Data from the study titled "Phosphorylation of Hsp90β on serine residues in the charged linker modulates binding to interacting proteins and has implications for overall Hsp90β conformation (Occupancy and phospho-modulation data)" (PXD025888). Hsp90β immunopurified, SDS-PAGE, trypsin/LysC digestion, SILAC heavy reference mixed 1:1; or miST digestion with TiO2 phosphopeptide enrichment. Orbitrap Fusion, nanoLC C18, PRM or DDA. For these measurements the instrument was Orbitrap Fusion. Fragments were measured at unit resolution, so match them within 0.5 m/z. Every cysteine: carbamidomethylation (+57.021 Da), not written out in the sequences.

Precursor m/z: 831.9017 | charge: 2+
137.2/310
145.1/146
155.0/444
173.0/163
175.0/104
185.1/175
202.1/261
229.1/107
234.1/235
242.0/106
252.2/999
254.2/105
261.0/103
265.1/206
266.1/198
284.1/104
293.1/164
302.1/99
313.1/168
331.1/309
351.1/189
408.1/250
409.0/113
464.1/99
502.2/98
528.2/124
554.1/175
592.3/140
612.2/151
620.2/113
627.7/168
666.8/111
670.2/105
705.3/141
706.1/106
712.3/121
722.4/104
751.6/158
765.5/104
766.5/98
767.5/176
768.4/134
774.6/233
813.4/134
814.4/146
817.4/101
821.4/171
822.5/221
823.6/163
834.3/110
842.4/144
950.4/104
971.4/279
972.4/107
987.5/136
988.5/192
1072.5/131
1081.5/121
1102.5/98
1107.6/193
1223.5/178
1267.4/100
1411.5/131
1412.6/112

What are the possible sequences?
NSEMENENDK[Label:13C(6)15N(2)]IVPK[Label:13C(6)15N(2)]
Confidence in the match: very high, 99%

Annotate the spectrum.
155.0	y1
202.1	b2
234.1	y2-18
252.2	y2
313.1	b3-18
331.1	b3
351.1	y3
464.1	y4
666.8	y11^2+
705.3	b6
834.3	b7
1072.5	y9
1411.5	b12
1412.6	b12 isotope